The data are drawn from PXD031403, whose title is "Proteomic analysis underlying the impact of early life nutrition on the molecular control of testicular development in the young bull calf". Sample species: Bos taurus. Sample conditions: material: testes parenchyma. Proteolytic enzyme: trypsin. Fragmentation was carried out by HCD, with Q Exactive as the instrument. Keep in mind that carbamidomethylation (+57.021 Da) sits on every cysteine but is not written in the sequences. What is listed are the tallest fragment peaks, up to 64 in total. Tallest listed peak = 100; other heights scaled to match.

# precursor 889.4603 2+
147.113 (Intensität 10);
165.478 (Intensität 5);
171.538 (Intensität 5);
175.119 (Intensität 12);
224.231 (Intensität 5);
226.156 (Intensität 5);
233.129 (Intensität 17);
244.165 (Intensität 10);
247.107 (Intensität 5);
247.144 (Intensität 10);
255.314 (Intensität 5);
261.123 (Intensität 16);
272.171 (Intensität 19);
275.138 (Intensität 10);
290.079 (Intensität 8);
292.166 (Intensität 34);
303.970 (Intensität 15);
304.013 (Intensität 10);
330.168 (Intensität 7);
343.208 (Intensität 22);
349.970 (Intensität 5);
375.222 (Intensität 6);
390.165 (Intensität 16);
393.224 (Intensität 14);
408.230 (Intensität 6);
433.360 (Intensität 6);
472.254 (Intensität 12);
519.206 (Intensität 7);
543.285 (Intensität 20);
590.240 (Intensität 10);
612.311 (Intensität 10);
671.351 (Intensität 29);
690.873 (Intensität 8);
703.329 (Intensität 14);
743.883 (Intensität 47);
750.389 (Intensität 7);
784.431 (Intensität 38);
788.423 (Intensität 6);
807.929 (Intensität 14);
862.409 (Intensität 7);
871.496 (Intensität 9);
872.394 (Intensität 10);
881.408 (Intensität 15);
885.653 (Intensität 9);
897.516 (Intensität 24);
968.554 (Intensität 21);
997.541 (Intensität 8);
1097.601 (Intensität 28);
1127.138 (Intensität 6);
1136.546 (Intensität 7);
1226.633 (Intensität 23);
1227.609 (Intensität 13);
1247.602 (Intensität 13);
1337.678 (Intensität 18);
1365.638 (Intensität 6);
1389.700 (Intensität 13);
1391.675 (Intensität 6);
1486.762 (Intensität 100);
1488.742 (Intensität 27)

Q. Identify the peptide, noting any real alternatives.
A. YKPYEEALLQAEAPR, 0.99

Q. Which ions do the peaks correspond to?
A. 175.119 -> y1; 226.156 -> internal KP; 233.129 -> internal PY-CO; 261.123 -> internal PY; 272.171 -> y2; 275.138 -> b2-NH3; 292.166 -> b2; 343.208 -> y3; 390.165 -> internal PYE; 472.254 -> y4; 519.206 -> internal PYEE; 543.285 -> y5; 671.351 -> y6; 703.329 -> internal PYEEAL; 743.883 -> y13²⁺; 784.431 -> y7; 807.929 -> y14²⁺; 881.408 -> b7; 897.516 -> y8; 968.554 -> y9; 1097.601 -> y10; 1226.633 -> y11; 1389.700 -> y12; 1486.762 -> y13; 1488.742 -> b13-H2O